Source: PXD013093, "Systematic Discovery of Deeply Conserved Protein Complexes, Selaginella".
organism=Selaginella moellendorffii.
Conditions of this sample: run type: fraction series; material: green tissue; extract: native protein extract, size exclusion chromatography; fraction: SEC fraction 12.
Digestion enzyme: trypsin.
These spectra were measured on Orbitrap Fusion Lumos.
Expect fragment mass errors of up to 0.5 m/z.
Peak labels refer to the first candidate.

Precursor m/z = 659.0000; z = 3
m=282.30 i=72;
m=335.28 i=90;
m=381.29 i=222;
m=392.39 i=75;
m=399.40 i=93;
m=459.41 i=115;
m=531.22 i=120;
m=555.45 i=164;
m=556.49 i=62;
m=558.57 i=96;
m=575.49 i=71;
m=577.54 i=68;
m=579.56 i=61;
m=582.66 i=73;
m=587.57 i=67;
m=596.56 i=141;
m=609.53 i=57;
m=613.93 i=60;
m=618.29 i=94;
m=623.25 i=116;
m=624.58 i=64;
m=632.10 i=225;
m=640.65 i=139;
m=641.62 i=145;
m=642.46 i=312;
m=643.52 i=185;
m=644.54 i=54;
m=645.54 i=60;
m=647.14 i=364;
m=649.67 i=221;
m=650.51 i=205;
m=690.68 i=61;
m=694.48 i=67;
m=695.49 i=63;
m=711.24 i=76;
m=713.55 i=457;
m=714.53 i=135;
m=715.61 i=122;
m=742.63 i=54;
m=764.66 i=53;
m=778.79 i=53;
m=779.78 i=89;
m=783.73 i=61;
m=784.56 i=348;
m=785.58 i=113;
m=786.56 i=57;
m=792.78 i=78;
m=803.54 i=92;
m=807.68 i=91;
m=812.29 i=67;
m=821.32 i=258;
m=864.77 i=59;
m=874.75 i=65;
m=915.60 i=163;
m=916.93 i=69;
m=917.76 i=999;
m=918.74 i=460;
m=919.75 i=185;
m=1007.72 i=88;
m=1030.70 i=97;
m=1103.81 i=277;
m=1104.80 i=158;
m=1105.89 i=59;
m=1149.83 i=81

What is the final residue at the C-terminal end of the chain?
Lysine (K).

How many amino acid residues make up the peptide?
19 residues long.

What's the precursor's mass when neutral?
Multiplying (m/z − 1.00728) by 3 gives a neutral mass of 1973.978 Da.

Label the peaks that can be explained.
{"y(3)": 335.28, "y(4)": 392.39, "y(5)": 555.45, "y(6)": 642.46, "y(7)": 713.55, "y(8)": 784.56, "y(9)": 915.60, "y(10)": 1030.70, "b(5)": 577.54, "b(7)": 803.54, "b(8)": 874.75, "b(10)++": 531.22, "b(11)++": 596.56, "b(12)++": 632.10, "b(14)++": 711.24, "b(15)++": 792.78, "b(16)++": 821.32, "b(17)++": 864.77, "y(5) iso1": 556.49, "y(7) iso1": 714.53}

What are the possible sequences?
YKDGILLAADMAASYGSTK (prob. 0.99)

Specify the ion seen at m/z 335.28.
The ion y(3) gives the peak at m/z 335.28; it corresponds to the last 3 residues (STK), charge 1+.

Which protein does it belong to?
Proteasome subunit beta (SELMODRAFT_272144, D8T4P8), residues 49 to 67 (other genes whose proteins hold it: 1).

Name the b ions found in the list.
b5, b7, b8, b10, b11, b12, b14, b15, b16 and b17.